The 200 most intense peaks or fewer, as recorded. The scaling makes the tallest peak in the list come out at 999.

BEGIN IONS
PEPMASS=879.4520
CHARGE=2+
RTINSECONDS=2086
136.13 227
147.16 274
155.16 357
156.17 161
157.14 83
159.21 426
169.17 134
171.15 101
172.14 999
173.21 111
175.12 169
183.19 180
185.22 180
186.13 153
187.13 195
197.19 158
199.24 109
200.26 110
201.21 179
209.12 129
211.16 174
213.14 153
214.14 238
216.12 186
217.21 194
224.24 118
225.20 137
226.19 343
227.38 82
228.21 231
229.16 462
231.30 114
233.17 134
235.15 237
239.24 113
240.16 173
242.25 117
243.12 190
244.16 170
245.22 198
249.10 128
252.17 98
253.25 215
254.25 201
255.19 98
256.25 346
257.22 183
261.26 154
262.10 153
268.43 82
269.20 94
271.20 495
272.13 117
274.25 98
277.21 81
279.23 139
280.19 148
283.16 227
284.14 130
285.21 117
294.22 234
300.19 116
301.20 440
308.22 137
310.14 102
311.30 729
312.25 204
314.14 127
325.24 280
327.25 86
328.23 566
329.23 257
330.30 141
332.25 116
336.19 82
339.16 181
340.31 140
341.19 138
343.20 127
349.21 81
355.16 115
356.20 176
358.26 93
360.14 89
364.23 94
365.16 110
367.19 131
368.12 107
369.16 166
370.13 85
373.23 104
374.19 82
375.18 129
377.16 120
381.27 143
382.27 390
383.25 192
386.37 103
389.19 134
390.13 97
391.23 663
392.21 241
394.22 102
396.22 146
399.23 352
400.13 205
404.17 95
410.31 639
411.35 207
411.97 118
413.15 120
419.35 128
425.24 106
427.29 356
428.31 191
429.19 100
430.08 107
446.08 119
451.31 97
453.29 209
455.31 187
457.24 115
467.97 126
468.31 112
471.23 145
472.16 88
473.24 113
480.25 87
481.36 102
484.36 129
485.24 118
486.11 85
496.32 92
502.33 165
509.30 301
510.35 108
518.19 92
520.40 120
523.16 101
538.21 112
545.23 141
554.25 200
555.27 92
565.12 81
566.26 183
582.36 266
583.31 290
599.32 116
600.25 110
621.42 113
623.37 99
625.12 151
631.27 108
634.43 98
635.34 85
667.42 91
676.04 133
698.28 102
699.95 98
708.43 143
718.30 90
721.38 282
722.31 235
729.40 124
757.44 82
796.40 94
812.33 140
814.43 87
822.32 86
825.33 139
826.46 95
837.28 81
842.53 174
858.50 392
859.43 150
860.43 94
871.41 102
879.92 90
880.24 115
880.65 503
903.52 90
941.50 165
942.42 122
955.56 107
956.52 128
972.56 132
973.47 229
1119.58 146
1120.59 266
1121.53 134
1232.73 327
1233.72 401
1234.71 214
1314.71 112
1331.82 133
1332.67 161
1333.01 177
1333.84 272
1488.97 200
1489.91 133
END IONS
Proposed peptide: GNVGVVLFNHSNEPFK
P(correct): 0.99
Theoretical neutral mass: 1756.8897 Da | Share of listed intensity explained: 23% | Bonds covered: 14 of 15 | Source protein: Deoxyuridine 5'-triphosphate nucleotidohydrolase (725501, A0A7M7SRM3) | Location: 86-101 | Taxon: Apis mellifera | Observed mass: 1756.889 Da
Interpreted peaks: 147.16 (y1+), 155.16 (b2-NH3+), 172.14 (b2+), 243.12 (a3+), 271.20 (b3+), 277.21 (y2-NH3+), 294.22 (y2+), 300.19 (a4+), 328.23 (b4+), 373.23 (y3-H2O+), 391.23 (y3+), 392.21 (y3+ isotope), 410.31 (b5-NH3+), 411.35 (b5-NH3+ isotope), 427.29 (b5+), 502.33 (y4-H2O+), 509.30 (b6-NH3+), 510.35 (b6-NH3+ isotope), 520.40 (y4+), 621.42 (b7-H2O+), 634.43 (y5+), 721.38 (y6+), 858.50 (y7+), 859.43 (y7+ isotope), 972.56 (y8+), 1119.58 (y9+), 1232.73 (y10+), 1331.82 (y11+)

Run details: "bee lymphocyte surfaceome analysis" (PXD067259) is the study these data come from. The sample was obtained from Apis mellifera. Conditions of this sample: material: hemocytes; extract: cell-surface tryptic shaving peptides. Digestion: trypsin. Spectra were acquired by HCD fragmentation; the instrument was Orbitrap Exploris 240. Expect fragment mass errors of up to 0.5 m/z.